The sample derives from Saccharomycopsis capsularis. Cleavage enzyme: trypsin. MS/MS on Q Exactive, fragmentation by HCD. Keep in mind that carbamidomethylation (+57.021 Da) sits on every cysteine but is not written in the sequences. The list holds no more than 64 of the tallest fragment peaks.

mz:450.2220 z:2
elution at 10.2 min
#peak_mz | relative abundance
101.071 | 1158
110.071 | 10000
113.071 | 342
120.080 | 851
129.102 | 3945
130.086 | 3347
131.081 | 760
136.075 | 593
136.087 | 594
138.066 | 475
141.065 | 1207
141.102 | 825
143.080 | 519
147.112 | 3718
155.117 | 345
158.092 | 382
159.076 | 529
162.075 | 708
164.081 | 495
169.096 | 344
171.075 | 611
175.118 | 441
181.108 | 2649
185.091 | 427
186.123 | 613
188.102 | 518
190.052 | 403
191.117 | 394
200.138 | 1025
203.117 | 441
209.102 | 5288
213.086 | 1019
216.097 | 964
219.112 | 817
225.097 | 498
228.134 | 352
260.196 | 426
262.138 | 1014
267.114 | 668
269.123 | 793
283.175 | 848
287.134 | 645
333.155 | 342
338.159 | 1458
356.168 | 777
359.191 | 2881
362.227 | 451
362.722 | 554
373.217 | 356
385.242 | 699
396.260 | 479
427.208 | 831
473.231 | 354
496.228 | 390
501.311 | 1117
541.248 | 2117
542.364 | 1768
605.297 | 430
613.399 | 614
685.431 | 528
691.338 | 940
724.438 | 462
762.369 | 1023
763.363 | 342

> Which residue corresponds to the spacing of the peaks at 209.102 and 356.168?
They sit 147.066 apart, and that matches phenylalanine (F) (residue mass 147.068).

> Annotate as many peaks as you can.
110.07  imm H
120.08  imm F
129.10  y1-H2O
130.09  y1-NH3
147.11  y1
181.11  a2
185.09  internal PD-CO
191.12  internal AF-CO
209.10  b2
213.09  internal PD
219.11  internal AF
262.14  y2
333.16  internal FAN
338.16  b3-H2O
356.17  b3
359.19  y3
427.21  b4
473.23  y4
541.25  b5
691.34  y6
762.37  y7

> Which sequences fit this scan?
HAFANPDK (confident, 99%)